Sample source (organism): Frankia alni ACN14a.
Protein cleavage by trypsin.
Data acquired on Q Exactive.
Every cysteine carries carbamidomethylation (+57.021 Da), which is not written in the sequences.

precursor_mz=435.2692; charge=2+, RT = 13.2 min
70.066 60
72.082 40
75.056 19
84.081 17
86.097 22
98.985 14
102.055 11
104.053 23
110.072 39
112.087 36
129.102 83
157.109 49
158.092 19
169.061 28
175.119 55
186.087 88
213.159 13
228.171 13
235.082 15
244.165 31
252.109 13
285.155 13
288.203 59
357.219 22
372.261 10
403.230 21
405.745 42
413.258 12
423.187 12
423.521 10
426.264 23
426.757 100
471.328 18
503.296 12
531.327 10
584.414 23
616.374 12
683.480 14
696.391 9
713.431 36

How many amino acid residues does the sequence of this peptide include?
7 residues.

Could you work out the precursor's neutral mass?
(m/z − 1.00728) × 2 = 868.524 Da.

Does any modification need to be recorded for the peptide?
No reportable modification.

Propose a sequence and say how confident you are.
RPIINTR - confident, 99%

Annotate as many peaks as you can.
imm(P) at 70.066; imm(L/I) at 86.097; imm(R-NH3) at 112.087; y1-H2O at 157.109; y1-NH3 at 158.092; y1 at 175.119; y6 2+ at 357.219; prec-H2O 2+ at 426.264; prec-NH3 2+ at 426.757; y4 at 503.296; y5 at 616.374; y6 at 713.431
Probable second peptide in the scan: GQVIVKPK, charge 2, m/z 434.78; its peaks: b2 at 186.087; y2 at 244.165; b3 at 285.155; y3 at 372.261; y4 at 471.328; y5 at 584.414; y6 at 683.480